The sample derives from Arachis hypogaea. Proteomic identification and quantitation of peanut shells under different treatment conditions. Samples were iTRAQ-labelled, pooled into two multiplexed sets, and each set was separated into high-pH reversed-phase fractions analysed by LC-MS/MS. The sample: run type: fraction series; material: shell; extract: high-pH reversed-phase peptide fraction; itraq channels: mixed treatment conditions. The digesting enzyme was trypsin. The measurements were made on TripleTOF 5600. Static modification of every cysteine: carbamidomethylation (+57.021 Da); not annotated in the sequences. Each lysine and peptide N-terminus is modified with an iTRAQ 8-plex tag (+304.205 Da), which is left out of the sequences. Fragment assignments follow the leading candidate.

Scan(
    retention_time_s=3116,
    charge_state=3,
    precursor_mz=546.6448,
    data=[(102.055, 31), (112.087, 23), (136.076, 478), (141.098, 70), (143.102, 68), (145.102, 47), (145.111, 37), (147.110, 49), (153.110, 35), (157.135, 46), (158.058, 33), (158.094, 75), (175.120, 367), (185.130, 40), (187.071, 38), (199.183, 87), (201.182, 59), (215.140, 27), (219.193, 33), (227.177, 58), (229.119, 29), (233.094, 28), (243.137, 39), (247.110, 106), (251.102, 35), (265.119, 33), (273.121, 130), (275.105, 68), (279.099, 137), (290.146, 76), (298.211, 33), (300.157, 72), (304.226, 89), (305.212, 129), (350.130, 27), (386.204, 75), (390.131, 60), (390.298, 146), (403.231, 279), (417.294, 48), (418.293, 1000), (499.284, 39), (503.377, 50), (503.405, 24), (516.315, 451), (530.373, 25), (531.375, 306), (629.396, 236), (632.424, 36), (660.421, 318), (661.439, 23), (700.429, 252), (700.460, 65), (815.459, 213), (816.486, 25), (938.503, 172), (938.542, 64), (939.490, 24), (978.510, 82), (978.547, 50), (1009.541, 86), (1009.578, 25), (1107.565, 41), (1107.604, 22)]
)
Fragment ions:
175.120	y1 +R
290.146	y2 +D
403.231	y3 +L
516.315	y4 +L
629.396	y5 +L
700.429	y6 +A
815.459	y7 +D
978.510	y8 +Y
1107.565	y9 +E
418.293	b1 +L
531.375	b2 +I
660.421	b3 +E
938.503	b5 +YD
1009.541	b6 +A
158.094	y1-NH3
273.121	y2-NH3
386.204	y3-NH3
499.284	y4-NH3
390.298	a1
503.377	a2
632.424	a3
157.135	internal-AL-CO
185.130	internal-AL
187.071	internal-DA
227.177	internal-LL
229.119	internal-LD
251.102	internal-YD-CO
279.099	internal-YD
298.211	internal-ALL
350.130	internal-YDA
102.055	immonium E
112.087	immonium R-NH3
136.076	immonium Y
305.212	cleaved tag
Proposed peptide: LIEYDALLLDR, high, 99%
Monoisotopic mass: 1636.9343 Da
Backbone bonds with an ion: 10 of 10
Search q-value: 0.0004